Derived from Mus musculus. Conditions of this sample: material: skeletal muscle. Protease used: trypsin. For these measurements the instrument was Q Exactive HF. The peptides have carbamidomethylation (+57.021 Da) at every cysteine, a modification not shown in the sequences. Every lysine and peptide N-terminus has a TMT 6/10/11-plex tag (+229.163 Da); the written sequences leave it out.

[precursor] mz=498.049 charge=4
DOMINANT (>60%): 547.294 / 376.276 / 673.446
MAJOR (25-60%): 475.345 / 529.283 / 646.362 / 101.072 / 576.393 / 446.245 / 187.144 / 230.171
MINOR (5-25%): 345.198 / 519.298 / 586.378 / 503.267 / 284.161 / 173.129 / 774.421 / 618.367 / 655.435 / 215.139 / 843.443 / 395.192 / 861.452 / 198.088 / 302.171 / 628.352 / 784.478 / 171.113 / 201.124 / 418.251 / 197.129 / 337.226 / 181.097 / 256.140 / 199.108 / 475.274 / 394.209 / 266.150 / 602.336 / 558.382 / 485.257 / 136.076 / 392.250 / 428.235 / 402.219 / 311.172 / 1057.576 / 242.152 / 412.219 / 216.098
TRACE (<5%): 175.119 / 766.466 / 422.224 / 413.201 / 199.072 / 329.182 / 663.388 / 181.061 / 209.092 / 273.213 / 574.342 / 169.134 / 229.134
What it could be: {"DTTVQSLTLQPTVK": "99%"}
Mods: only the fixed ones | Formula: C82[13C]8H155N19[15N]2O28 | Calculated mass: 1988.1560 Da | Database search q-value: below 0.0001 | From protein: von Willebrand factor A domain-containing protein 8 (Vwa8, Q8CC88) | Residues: 809-822 | Organism: Mus musculus
Marked peaks: 101.07 is Q immonium, 171.11 is int(PT-CO), 173.13 is int(TV-CO), 181.10 is int(PT-H2O), 187.14 is int(LT-CO), 197.13 is int(LT-H2O), 198.09 is int(QS-H2O), 199.11 is int(PT), 201.12 is int(TV), 215.14 is int(LT), 216.10 is int(QS), 230.17 is cleaved tag, 242.15 is int(LQ), 284.16 is int(TTV-H2O), 302.17 is int(TTV), 311.17 is int(TVQ-H2O), 329.18 is int(TVQ), 337.23 is y4++, 345.20 is b1, 376.28 is y1, 392.25 is y5-H2O++, 418.25 is a2, 428.24 is b2-H2O, 446.25 is b2, 475.35 is y2, 519.30 is a3, 529.28 is b3-H2O, 547.29 is b3, 558.38 is y3-H2O, 576.39 is y3, 618.37 is a4, 628.35 is b4-H2O, 646.36 is b4, 655.44 is y4-H2O, 673.45 is y4, 774.42 is b5, 784.48 is y5-NH3, 843.44 is b6-H2O, 861.45 is b6, 1057.58 is b8-H2O